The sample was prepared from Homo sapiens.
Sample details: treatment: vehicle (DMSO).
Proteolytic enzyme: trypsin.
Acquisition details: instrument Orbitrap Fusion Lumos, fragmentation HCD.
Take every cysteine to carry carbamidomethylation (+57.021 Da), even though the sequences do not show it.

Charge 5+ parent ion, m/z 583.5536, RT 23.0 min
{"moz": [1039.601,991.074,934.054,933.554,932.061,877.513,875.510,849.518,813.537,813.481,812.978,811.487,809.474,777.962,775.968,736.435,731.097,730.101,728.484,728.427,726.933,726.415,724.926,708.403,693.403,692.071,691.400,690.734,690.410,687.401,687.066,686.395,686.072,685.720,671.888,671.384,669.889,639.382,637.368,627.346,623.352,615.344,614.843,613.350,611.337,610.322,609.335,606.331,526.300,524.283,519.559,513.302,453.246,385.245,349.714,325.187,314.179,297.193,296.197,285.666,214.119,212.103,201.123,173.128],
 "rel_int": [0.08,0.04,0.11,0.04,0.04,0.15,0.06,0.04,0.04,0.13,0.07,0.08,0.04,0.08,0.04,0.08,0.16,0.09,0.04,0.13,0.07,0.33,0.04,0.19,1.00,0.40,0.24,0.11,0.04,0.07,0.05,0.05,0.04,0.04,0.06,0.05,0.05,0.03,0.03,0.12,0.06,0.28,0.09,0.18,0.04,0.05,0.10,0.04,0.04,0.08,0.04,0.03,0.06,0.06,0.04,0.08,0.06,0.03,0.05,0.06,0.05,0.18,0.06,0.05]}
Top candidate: no confident match